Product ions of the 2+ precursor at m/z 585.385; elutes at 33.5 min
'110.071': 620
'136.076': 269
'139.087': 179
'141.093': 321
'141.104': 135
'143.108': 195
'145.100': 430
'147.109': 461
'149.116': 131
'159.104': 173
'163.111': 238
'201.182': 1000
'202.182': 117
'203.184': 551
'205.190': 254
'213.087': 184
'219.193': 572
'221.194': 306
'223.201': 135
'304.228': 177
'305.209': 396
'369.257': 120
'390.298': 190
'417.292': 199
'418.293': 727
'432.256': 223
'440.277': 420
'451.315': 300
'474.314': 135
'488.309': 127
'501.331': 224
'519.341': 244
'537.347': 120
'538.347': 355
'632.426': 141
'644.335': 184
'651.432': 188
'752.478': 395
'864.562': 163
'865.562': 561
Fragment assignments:
538.347: y4
651.432: y5
752.478: y6
418.293: b1
519.341: b2
632.426: b3
501.331: b2-H2O
864.562: b5-H2O
390.298: a1
110.071: imm(H)
Best match: (itraq8)-LTIHLLR
Confidence: moderate
Precursor neutral mass: 1168.755 Da

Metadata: Material from Capra hircus was analysed. Conditions of this sample: strain: Anhui white goat; material: ovary; itraq mix: prepubertal and pubertal ovaries. Digested with trypsin. Tandem mass spectra were obtained on Q Exactive HF.